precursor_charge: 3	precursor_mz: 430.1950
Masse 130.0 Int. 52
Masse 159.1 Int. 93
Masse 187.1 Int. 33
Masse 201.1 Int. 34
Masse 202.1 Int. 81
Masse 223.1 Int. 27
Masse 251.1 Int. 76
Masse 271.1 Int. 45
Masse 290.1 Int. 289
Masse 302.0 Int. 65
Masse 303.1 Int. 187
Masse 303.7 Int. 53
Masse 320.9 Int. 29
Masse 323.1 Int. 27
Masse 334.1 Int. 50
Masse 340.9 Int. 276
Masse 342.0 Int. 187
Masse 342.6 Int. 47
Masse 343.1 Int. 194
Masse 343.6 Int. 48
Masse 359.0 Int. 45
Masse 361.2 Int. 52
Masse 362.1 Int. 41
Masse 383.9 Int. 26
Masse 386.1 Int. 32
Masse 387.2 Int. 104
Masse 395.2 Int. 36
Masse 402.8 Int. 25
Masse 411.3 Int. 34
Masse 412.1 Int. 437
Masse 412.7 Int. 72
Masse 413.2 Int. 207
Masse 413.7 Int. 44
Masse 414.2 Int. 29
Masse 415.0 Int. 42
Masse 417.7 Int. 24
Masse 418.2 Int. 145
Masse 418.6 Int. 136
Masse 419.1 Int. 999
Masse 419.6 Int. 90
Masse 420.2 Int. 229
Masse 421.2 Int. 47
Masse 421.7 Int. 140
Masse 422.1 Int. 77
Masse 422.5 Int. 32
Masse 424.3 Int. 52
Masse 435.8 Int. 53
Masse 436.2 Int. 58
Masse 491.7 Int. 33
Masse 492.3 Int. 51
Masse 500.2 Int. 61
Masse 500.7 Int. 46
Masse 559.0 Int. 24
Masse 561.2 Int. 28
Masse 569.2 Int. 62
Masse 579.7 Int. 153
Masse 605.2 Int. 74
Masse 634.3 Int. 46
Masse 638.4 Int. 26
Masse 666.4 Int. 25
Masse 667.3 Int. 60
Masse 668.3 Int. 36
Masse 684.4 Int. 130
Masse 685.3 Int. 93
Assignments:
y2 +DR: 290.1
y3++ +L: 202.1
y5 +SD: 605.2
y5++: 303.1
y7++ +DD: 418.2
b5: 569.2
b6 +D: 684.4
b6++: 343.1
Candidate: EPVQDDSDLDR
Assignment confidence: very likely, 90%
Also possible: none in contention
Mass error: +4.1 ppm | Explained intensity: 19% | Bonds covered: 5 of 10 | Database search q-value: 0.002 | Species: Mus musculus

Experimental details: The sample derives from Mus musculus. Experimental condition: material: brain; genotype: wild type; treatment: formaldehyde perfusion crosslinking; extract: PrP co-immunoprecipitate (D18 antibody). Cleavage enzyme: trypsin. Spectra were acquired by CID fragmentation; the instrument was Orbitrap Fusion ETD. Fragment masses are of low resolution, good to about 0.5 m/z.